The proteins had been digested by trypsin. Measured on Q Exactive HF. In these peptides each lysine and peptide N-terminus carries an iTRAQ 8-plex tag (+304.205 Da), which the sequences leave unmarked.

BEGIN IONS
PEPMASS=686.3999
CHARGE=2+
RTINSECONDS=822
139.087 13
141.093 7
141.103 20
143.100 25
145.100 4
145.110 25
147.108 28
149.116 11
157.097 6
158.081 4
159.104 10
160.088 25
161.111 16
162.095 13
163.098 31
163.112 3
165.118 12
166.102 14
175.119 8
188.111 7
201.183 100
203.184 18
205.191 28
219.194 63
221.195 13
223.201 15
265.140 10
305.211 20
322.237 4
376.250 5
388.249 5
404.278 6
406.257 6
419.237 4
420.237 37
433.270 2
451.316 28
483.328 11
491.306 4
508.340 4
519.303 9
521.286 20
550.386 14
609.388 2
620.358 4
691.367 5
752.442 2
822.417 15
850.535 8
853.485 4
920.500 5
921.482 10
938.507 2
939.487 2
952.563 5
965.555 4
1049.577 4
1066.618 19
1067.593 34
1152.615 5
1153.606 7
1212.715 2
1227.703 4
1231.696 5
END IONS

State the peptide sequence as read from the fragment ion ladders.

The uncharged mass of the precursor at m/z 686.3999 (2+) is 1370.785 Da.

y series, reading in from the C-terminus, initial value water plus a proton (19.018):
y1 451.316: +432.298 = K(+304.21)
y2 550.386: +99.070 = V
y4 752.442: +202.056 = possibly D + S
y5 853.485: +101.043 = T
y6 952.563: +99.078 = V
MH+ exceeds the last y ion by 419.23, corresponding to D with the terminal +304.21

b ions, from the N-terminus, starting at a proton (1.007):
b1 420.237: +419.230 = D with the terminal +304.21
b2 519.303: +99.066 = V
b3 620.358: +101.055 = T
b5 822.417: +202.059 = possibly A + M, or C + V, or D + S
b6 921.482: +99.065 = V
MH+ - H2O - last b ion: 432.30 = K(+304.21)

Partial sequence: DVT{202.059}VK.

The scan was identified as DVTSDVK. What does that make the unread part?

202.059 = SD (calculated 202.059)
Peptide mass: 1370.787 Da (calculated).

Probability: 0.99
Assigned peaks:
y1	451.316
y2	550.386
y4	752.442
y5	853.485
y6	952.563
b1	420.237
b2	519.303
b3	620.358
b5	822.417
b6	921.482
a2	491.306
cleaved tag	305.211